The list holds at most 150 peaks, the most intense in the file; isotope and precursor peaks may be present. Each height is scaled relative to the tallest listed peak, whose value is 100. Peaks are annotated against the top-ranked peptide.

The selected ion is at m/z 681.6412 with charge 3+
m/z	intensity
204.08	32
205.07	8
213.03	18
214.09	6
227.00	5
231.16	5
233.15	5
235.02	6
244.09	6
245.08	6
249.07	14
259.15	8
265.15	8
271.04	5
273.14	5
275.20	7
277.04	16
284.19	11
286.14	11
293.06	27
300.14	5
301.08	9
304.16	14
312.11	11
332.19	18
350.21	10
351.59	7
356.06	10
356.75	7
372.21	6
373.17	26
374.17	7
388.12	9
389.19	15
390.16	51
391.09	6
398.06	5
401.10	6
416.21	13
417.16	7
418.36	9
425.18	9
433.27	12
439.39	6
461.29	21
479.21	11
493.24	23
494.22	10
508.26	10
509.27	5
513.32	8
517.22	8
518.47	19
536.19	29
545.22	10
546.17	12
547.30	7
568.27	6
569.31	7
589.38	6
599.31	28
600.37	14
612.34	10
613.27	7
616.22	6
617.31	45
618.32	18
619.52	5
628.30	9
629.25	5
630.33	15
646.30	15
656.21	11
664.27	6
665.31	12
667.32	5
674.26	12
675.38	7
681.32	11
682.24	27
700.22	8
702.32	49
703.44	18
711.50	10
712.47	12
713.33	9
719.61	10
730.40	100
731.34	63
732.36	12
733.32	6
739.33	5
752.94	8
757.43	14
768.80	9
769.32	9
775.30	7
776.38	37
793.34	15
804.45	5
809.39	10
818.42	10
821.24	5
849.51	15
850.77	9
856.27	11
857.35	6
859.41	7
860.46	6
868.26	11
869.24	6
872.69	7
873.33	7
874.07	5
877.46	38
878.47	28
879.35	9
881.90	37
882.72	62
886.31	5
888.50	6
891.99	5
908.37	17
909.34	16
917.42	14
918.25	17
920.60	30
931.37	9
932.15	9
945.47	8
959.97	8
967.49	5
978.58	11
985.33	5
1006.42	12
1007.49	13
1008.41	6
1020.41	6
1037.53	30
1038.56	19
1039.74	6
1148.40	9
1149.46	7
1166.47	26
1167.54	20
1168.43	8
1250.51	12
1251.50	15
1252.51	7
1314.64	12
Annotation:
- b2, 286.14
- b3-NH3, 416.21
- b3, 433.27
- y4, 493.24
- y4 isotope, 494.22
- b9++, 568.27
- b5-H2O, 599.31
- b5-H2O isotope, 600.37
- y5-H2O, 612.34
- b5, 617.31
- b5 isotope, 618.32
- y5, 630.33
- b6, 730.40
- y12++, 757.43
- y6, 793.34
- a7, 849.51
- b7-H2O, 859.41
- b7, 877.46
- b14++, 881.90
- y7, 908.37
- b15++, 931.37
- b8, 1006.42
- y8, 1037.53
- y8 isotope, 1038.56
- y9, 1166.47
- y9 isotope, 1167.54
- b10, 1250.51
Sequence: ERFPSLFEEDYHPDVY
How sure: secure
Other contenders: nothing close
Mods: none; Formula: C95H127N21O30; Share of listed intensity explained: 29%; Observed mass: 2041.902 Da

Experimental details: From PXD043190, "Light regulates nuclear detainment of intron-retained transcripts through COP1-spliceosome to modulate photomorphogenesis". The sample derives from Arabidopsis thaliana. Conditions of this sample: genotype: DCS6 overexpression (YFP tag); treatment: immunoprecipitation bait DCS6 (YFP tag). The digest was prepared with trypsin. Spectra from Orbitrap Fusion, fragmentation method HCD. MS2 resolution: low (0.5 m/z tolerance).